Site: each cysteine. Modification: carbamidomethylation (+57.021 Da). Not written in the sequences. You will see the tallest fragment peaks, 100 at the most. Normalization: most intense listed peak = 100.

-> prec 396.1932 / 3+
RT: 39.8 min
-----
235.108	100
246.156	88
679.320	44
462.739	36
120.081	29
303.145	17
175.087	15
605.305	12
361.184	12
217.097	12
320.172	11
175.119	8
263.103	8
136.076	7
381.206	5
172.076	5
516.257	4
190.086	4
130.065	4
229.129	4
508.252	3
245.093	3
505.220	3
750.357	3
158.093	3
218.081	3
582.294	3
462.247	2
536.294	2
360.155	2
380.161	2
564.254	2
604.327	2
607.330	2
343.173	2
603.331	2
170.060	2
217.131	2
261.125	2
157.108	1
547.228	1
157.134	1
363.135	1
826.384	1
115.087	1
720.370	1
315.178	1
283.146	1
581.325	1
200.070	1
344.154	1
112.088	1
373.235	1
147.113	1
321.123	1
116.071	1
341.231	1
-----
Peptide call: DFYRPFN(+0.98)AR
P(correct): 99%
Competing matches: n/a
Modifications: deamidation on N7
Explained intensity: 79%
Protein's organism: Homo sapiens
Precursor neutral mass: 1185.558 Da
Order not fixed by the main ion series: D1-F2
Interpreted peaks:
175.12 → y1
246.16 → y2
361.18 → y3
508.25 → y4
605.31 → y5
381.21 → y6++
462.74 → y7++
263.10 → b2
679.32 → b5
826.38 → b6
157.11 → y1-H2O
158.09 → y1-NH3
229.13 → y2-NH3
343.17 → y3-H2O
344.15 → y3-NH3
245.09 → b2-H2O
564.25 → b4-H2O
235.11 → a2
320.17 → YR internal
360.16 → PFN(+0.98) internal
516.26 → RPFN(+0.98) internal
112.09 → immonium R-NH3
120.08 → immonium F
136.08 → immonium Y

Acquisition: In terms of species, the sample is from Homo sapiens. Digested with trypsin. The peptide ions were fragmented by HCD.